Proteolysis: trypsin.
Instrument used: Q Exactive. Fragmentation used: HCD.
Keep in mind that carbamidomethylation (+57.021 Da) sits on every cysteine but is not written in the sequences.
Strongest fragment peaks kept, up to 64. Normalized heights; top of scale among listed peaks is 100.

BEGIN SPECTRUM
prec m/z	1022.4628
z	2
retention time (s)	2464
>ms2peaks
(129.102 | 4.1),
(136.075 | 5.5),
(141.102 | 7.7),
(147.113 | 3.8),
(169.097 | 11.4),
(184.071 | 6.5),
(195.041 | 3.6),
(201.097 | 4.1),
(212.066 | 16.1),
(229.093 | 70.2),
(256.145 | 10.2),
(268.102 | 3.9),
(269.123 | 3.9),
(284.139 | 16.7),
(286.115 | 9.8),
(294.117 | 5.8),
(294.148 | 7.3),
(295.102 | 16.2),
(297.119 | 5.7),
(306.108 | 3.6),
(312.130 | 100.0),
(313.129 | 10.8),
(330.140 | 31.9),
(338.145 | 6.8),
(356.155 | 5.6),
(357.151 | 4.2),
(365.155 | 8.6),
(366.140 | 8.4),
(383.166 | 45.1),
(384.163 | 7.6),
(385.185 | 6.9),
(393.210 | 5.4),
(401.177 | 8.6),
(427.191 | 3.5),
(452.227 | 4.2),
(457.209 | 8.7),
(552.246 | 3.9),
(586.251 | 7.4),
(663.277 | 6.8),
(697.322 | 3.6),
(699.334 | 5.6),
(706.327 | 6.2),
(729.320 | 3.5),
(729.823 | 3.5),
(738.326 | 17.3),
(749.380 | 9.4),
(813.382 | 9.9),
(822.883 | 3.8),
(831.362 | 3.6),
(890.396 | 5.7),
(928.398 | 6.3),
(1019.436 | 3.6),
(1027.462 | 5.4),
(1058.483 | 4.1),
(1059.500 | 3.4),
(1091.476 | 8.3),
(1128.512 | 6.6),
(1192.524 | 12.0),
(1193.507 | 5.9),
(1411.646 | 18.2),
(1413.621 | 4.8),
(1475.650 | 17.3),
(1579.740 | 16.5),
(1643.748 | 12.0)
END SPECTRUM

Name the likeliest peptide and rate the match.
NNTAPAPWTYDNIEYM[Oxidation]K [0.99]

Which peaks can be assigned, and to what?
129.102 y1-H2O; 136.075 immonium Y; 141.102 int. AP-CO; 147.113 y1; 169.097 int. AP; 201.097 a2; 212.066 b2-NH3; 229.093 b2; 256.145 int. PW-CO; 284.139 int. PW; 294.148 y2; 312.130 b3-H2O; 330.140 b3; 383.166 b4-H2O; 385.185 int. PWT; 393.210 y3-CH4SO; 401.177 b4; 452.227 int. PAPW; 457.209 y3; 552.246 b6-NH3; 586.251 y4; 663.277 int. PWTYD; 699.334 y5; 706.327 y11-CH4SO 2+; 729.320 y11-H2O 2+; 729.823 y11-NH3 2+; 738.326 y11 2+; 749.380 y6-CH4SO; 813.382 y6; 928.398 y7; 1091.476 y8; 1128.512 y9-CH4SO; 1192.524 y9; 1411.646 y11-CH4SO; 1475.650 y11; 1579.740 y13-CH4SO; 1643.748 y13

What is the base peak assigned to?
The m/z 312.130 peak is b3-H2O, meaning the first 3 residues (NNT), charge 1+ after loss of water.